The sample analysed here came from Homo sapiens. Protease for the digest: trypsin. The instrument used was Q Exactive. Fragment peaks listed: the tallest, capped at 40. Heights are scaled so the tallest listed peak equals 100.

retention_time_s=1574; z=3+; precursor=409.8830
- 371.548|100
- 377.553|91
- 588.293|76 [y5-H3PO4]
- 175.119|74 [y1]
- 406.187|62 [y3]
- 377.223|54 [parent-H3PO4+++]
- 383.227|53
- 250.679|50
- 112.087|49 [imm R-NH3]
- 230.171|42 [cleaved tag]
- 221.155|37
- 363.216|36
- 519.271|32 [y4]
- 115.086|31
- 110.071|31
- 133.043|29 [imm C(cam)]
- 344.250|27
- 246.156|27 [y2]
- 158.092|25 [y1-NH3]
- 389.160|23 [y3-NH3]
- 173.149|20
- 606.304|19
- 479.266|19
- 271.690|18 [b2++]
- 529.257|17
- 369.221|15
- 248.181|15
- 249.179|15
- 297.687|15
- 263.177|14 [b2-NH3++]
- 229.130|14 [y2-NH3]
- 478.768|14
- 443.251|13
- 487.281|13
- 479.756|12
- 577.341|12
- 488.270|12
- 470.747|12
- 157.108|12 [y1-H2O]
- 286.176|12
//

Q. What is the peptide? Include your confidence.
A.
1. [TMT6plex]-RRS[Phospho]LC[Carbamidomethyl]AR: 99%

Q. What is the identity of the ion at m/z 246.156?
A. m/z 246.156 is labelled y2, which refers to the last 2 residues (AR), charge 1+.

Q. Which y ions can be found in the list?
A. y1, y2, y3 and y4.

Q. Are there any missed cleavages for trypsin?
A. Count: 2. Location: after R1 and R2.

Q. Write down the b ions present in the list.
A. b2.